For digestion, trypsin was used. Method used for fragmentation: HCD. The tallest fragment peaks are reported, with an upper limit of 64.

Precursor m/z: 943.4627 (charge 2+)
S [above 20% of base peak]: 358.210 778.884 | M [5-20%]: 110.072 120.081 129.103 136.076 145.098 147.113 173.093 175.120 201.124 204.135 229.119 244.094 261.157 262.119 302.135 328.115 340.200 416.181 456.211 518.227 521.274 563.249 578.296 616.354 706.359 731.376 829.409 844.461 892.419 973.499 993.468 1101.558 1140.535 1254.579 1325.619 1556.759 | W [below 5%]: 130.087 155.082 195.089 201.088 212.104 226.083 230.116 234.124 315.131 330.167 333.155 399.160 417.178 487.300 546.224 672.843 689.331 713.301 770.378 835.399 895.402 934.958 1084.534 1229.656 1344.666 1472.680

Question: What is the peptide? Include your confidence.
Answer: DITPDDKQELDEALQR - very strong

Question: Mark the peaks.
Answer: y(1)+ 175.120, a(2)+ 201.124, b(2)+ 229.119, int. PDD 328.115, b(3)+ 330.167, int. PDDK 456.211, y(4)+ 487.300, y(11)++ 672.843, y(6)+ 731.376, y(13)-NH3++ 770.378, y(13)++ 778.884, y(14)++ 829.409, y(7)+ 844.461, parent-NH3++ 934.958, y(8)+ 973.499, y(9)-NH3+ 1084.534, y(9)+ 1101.558, y(10)+ 1229.656, y(13)+ 1556.759
Apparently also in the isolation window: TAENFANFTGEQGYPGGK, charge 2, m/z 944.43; its peaks: y(1)+ 147.113, b(2)+ 173.093, y(2)+ 204.135, y(3)+ 261.157, b(3)+ 302.135, y(4)+ 358.210, b(4)+ 416.181, y(5)+ 521.274, b(5)+ 563.249, y(6)+ 578.296, y(7)+ 706.359, y(8)+ 835.399, y(9)+ 892.419, b(8)+ 895.402, y(10)+ 993.468, y(11)+ 1140.535, y(12)+ 1254.579, y(13)+ 1325.619, y(14)+ 1472.680